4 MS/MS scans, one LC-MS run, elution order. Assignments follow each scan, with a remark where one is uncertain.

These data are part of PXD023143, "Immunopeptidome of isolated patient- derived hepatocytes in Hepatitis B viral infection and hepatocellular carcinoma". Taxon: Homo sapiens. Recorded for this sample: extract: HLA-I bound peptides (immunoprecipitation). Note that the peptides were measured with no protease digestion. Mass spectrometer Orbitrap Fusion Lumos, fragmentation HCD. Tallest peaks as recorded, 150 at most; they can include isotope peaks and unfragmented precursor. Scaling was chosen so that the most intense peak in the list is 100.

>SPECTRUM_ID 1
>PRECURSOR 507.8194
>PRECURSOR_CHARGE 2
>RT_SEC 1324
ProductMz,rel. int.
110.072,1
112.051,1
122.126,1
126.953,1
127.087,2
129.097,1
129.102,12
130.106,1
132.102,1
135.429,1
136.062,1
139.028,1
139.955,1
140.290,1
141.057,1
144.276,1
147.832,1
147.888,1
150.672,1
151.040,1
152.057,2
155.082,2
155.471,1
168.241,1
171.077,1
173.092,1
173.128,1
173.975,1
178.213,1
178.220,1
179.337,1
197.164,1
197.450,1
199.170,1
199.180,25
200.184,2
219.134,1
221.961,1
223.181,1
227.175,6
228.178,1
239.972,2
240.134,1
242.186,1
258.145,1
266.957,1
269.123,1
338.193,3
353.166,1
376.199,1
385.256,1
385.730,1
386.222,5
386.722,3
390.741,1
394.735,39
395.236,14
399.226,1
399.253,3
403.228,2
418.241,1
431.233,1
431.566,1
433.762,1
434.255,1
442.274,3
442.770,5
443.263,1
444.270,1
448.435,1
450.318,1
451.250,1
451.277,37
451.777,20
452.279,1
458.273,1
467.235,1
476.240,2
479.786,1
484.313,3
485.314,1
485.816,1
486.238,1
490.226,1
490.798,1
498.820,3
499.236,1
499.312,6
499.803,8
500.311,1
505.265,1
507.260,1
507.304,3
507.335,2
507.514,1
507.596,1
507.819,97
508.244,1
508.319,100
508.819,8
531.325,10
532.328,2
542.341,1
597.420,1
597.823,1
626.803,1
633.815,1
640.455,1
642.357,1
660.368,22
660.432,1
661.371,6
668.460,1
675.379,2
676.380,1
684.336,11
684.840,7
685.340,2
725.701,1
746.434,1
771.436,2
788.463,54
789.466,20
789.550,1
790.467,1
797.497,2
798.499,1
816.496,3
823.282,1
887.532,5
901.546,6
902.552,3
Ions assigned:
* 508.319 = precursor++ 13C
* 507.819 = precursor++
* 788.463 = y6+
* 394.735 = y6++
* 451.277 = y7++
* 199.180 = a2+
* 660.368 = y5+
* 789.466 = y6+ 13C
* 451.777 = y7++ 13C
* 395.236 = y6++ 13C
* 531.325 = y4+
* 508.819 = precursor++ 13C2
* 227.175 = b2+
* 901.546 = y7+
* 661.371 = y5+ 13C
* 386.222 = y6-NH3++
* 902.552 = y7+ 13C
* 442.274 = b7++
* 484.313 = b4+
* 386.722 = y6-NH3++ 13C
* 403.228 = y3+
* 200.184 = a2+ 13C
* 532.328 = y4+ 13C
* 771.436 = y6-NH3+
* 242.186 = IK internal
* 790.467 = y6+ 13C2
* 385.730 = y6-H2O++
* 542.341 = KEKR internal
* 433.762 = b7-NH3++
* 240.134 = KE-H2O internal
* 452.279 = y7++ 13C2
* 642.357 = y5-H2O+
* 485.314 = b4+ 13C
* 132.102 = y1+
* 228.178 = b2+ 13C
* 258.145 = KE internal
Sequence: IIKEKRDL - 95%
PTMs: none; Protein: ATP-dependent RNA helicase DDX3X (DDX3X, O00571); Location: 213-220; Measured neutral mass: 1013.624 Da
Likely interfering peptide: KALRKAESL (2+), giving y2+ 219.134, b5+ 597.420, b6+ 668.460, b7+ 797.497, y7+ 816.496, y8+ 887.532

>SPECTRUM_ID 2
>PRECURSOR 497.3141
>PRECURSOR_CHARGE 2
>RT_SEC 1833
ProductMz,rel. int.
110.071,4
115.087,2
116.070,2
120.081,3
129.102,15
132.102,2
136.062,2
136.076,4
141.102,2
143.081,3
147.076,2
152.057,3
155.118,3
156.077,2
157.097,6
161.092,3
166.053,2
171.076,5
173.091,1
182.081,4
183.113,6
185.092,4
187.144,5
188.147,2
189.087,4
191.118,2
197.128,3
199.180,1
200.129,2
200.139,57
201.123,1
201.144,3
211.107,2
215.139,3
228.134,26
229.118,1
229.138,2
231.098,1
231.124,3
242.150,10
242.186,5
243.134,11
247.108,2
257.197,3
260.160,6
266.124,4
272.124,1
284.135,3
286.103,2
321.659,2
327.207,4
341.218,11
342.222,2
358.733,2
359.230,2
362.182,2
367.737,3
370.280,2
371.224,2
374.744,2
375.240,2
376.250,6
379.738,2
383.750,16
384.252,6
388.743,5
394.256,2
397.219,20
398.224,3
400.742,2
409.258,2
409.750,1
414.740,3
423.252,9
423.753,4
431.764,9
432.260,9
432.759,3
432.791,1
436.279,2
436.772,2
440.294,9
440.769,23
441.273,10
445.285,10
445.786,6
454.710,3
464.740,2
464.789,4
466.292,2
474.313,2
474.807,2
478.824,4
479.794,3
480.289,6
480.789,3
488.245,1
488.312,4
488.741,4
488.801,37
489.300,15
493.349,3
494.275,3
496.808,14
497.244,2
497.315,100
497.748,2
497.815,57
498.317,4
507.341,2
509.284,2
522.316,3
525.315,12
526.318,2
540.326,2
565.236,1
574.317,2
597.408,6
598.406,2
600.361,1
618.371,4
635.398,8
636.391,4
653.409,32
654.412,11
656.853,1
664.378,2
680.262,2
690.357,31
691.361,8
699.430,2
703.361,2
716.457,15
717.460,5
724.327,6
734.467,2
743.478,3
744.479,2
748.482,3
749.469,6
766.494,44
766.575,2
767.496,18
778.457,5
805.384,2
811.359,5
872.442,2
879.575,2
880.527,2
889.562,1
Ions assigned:
* 497.315 = precursor++
* 200.139 = a2+
* 497.815 = precursor++ 13C
* 766.494 = y6+
* 488.801 = precursor-NH3++
* 653.409 = y5+
* 228.134 = b2+
* 397.219 = y3+
* 767.496 = y6+ 13C
* 383.750 = y6++
* 716.457 = b6-H2O+
* 489.300 = precursor-NH3++ 13C
* 525.315 = y4+
* 341.218 = b3+
* 243.134 = y2-NH3+
* 654.412 = y5+ 13C
* 242.150 = y2-H2O+
* 431.764 = b7++
* 440.294 = y7++
* 423.252 = b7-NH3++
* 384.252 = y6++ 13C
* 749.469 = y6-NH3+
* 260.160 = y2+
* 597.408 = b5+
* 717.460 = b6-H2O+ 13C
* 242.186 = LK internal
* 110.071 = Imm-H
* 488.312 = precursor-H2O++
* 423.753 = b7-NH3++ 13C
* 266.124 = HQ internal
* 327.207 = y5++
* 498.317 = precursor++ 13C2
* 398.224 = y3+ 13C
* 201.144 = a2+ 13C
* 367.737 = b6++
* 522.316 = KKHQ internal
* 257.197 = KK internal
* 211.107 = b2-NH3+
* 132.102 = y1+
* 526.318 = y4+ 13C
* 598.406 = b5+ 13C
* 734.467 = b6+
* 358.733 = b6-H2O++
* 507.341 = LKKH internal
* 370.280 = LKK internal
* 394.256 = KKH internal
* 342.222 = b3+ 13C
* 229.138 = b2+ 13C
* 879.575 = y7+
* 375.240 = y6-NH3++
Sequence: NLLKKHQL - 95%
PTMs: none; Measured neutral mass: 992.614 Da

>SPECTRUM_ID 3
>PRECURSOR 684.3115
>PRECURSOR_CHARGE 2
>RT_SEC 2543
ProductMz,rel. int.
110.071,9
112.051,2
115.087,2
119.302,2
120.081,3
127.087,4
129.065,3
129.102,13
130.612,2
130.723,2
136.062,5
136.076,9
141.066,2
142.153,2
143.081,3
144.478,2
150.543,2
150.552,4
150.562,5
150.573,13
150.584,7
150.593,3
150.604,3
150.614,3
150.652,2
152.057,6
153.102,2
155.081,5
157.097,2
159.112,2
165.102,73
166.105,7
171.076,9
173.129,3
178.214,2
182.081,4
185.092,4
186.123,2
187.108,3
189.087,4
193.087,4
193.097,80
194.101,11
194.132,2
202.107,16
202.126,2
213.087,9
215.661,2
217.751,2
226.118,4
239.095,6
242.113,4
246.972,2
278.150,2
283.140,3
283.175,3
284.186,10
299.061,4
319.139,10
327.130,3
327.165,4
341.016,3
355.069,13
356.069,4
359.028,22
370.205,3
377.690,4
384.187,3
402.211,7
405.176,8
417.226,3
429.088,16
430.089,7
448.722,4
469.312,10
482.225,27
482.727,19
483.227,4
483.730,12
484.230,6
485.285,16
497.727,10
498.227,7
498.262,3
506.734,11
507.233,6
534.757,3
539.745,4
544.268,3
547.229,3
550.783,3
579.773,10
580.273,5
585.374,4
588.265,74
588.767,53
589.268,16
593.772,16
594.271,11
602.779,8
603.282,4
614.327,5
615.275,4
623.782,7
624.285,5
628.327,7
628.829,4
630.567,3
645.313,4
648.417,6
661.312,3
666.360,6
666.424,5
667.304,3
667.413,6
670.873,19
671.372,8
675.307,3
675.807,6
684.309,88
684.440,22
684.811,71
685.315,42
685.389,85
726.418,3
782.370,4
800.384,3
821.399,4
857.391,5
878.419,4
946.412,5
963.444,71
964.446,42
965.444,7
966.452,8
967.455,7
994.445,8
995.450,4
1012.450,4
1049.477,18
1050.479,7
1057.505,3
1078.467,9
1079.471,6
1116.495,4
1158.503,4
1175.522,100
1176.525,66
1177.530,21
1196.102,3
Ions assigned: none
Sequence: unassigned
Measured neutral mass: 1366.608 Da

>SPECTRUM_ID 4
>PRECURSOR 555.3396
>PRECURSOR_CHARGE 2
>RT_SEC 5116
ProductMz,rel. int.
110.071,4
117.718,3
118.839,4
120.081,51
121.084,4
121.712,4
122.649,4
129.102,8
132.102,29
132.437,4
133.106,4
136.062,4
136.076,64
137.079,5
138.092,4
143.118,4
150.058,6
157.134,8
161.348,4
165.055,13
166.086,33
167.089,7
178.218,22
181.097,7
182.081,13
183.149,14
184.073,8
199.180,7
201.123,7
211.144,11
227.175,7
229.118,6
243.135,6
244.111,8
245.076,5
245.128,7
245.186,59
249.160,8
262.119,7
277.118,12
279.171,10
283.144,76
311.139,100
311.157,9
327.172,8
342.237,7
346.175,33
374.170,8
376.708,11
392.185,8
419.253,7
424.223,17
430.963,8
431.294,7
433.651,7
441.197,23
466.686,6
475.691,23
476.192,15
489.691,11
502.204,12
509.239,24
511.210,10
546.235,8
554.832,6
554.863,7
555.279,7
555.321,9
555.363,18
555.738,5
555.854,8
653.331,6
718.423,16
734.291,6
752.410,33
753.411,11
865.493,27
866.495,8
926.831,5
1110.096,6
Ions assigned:
* 245.186 = y2+
* 120.081 = Imm-F
* 752.410 = b7+
* 346.175 = b3+
* 132.102 = y1+
* 865.493 = b8+
* 753.411 = b7+ 13C
* 376.708 = b7++
* 866.495 = b8+ 13C
* 327.172 = b6++
* 245.128 = b2+
* 227.175 = y2-H2O+
* 133.106 = y1+ 13C
* 110.071 = Imm-H
* 121.084 = Imm-F 13C
Sequence: FPTVHAVILL - 90%
PTMs: none; Protein: Mediator of RNA polymerase II transcription subunit 24 (MED24, O75448); Location: 241-250; Measured neutral mass: 1108.665 Da